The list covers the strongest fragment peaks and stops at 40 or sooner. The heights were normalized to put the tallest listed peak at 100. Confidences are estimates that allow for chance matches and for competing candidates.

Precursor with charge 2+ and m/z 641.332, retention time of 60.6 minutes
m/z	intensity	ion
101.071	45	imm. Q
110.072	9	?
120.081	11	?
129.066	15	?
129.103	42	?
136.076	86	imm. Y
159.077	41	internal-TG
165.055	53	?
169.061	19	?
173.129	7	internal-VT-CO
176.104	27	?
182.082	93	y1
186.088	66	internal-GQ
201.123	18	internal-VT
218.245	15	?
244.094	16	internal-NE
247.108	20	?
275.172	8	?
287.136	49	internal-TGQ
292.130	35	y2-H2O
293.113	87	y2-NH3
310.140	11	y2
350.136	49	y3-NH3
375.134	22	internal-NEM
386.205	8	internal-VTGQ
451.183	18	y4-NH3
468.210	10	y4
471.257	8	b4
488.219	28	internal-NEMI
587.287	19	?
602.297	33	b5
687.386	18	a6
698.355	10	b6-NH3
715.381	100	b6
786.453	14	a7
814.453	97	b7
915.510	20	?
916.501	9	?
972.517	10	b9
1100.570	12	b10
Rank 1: KVNEMIVTGQY
Confidence in the match: 0.99
Mods: none | Chemical formula: C56H92N14O18S | Calculated monoisotopic mass: 1280.6435 Da | Matched intensity: 79% | Source protein: Large ribosomal subunit protein bL21m (MRPL21, Q7Z2W9) | Neutral mass: 1280.649 Da

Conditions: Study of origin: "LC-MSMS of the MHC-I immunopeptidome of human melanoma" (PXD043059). The sample was taken from Homo sapiens. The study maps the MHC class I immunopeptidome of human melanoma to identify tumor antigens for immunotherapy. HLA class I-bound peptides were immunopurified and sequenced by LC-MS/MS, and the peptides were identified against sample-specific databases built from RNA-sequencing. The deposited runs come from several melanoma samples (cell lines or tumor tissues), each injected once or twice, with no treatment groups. Sample conditions: extract: MHC class I immunoprecipitated peptides. Take into account that no protease digestion was applied to these peptides. Acquisition instrument: orbitrap.